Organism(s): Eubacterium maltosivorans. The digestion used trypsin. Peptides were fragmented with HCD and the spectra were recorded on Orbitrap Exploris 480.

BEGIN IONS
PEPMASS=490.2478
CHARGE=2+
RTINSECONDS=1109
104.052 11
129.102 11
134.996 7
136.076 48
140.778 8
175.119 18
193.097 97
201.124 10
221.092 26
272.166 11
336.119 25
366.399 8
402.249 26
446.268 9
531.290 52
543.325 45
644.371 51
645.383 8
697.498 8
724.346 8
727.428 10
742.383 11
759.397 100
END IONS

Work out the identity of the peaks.
175.119 = y1 +R; 402.249 = y3 +LN; 531.290 = y4 +E; 644.371 = y5 +L; 759.397 = y6 +D; 221.092 = b2 +GY; 336.119 = b3 +D; 193.097 = a2; 136.076 = Y immonium

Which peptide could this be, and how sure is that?
1) GYDLELNR 0.99

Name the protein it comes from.
Imidazole glycerol phosphate synthase subunit HisF (hisF, A0A4P9C999), residues 182 to 189.

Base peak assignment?
The m/z 759.397 peak is y6, meaning the last 6 residues (DLELNR), charge 1+.